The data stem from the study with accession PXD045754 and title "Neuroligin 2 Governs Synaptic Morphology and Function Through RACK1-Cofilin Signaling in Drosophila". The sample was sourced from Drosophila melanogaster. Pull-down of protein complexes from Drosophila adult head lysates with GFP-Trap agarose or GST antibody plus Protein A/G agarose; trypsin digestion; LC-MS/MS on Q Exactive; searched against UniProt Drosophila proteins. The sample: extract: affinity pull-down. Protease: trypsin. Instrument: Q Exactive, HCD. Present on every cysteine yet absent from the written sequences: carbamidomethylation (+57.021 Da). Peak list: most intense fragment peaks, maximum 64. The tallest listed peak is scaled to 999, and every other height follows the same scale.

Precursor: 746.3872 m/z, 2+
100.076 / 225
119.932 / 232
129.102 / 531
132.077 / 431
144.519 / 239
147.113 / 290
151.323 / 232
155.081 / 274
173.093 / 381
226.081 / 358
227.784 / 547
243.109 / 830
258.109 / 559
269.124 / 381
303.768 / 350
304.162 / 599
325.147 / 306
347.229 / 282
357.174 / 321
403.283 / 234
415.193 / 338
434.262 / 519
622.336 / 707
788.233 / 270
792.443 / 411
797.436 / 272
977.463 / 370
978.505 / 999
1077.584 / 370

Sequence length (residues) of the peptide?
15 residues long.

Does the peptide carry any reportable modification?
Nope.

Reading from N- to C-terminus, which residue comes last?
Lysine [K].

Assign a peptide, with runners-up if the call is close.
ATNQVGEAVSTSSLK, 0.99

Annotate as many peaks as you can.
  129.102 y1-H2O
  147.113 y1
  155.081 b2-H2O
  173.093 b2
  243.109 NQ internal
  258.109 GEA internal
  269.124 b3-H2O
  347.229 y3
  357.174 VGEA internal
  415.193 b4
  434.262 y4
  622.336 y6
  792.443 y8
  978.505 y10
  1077.584 y11

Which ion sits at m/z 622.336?
The signal at m/z 622.336 corresponds to y6, namely the last 6 residues (STSSLK), charge 1+.